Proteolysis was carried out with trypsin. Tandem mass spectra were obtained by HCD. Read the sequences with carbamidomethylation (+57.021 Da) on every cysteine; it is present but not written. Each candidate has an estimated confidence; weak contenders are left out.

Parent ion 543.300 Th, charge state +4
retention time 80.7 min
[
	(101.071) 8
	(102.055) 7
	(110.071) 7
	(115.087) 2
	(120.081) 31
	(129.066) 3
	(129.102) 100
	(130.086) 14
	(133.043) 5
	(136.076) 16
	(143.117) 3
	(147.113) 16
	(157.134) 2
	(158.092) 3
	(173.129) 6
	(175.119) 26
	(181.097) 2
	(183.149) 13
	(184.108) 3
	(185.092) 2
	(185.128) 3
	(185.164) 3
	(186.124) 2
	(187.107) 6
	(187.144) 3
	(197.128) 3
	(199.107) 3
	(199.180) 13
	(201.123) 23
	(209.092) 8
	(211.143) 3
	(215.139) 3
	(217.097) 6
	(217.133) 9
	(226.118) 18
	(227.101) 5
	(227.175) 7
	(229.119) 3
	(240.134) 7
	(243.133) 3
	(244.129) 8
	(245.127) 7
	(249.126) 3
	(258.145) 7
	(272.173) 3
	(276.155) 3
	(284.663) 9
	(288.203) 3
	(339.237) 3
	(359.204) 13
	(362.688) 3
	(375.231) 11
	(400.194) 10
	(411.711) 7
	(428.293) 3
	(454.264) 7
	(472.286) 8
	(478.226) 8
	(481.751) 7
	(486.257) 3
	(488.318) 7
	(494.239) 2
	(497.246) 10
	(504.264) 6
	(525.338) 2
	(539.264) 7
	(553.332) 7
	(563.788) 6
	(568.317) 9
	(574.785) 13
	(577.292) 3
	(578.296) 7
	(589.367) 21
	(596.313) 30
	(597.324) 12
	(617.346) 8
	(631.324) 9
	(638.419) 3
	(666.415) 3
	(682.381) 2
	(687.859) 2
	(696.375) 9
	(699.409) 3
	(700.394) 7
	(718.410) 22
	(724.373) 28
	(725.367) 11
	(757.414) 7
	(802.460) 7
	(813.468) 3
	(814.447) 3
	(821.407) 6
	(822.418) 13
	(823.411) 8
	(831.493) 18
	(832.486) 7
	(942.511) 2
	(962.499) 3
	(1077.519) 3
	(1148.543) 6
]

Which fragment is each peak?
m/z 147.113: y1 +K
m/z 276.155: y2 +E
m/z 504.264: y4 +EV
m/z 617.346: y5 +I
m/z 802.460: y7 +GK
m/z 962.499: y8 +C
m/z 481.751: y8^2
m/z 1077.519: y9 +D
m/z 539.264: y9^2
m/z 1148.543: y10 +A
m/z 574.785: y10^2
m/z 631.324: y11^2 +I
m/z 687.859: y12^2 +I
m/z 244.129: b2 +DK
m/z 454.264: b4 +PL
m/z 129.102: y1-H2O
m/z 130.086: y1-NH3
m/z 258.145: y2-H2O
m/z 486.257: y4-H2O
m/z 226.118: b2-H2O
m/z 227.101: b2-NH3
m/z 102.055: imm. E
m/z 133.043: imm. C(cam)

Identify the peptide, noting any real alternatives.
DKPLKDVIIADCGKIEVEK
Probability correct: 99%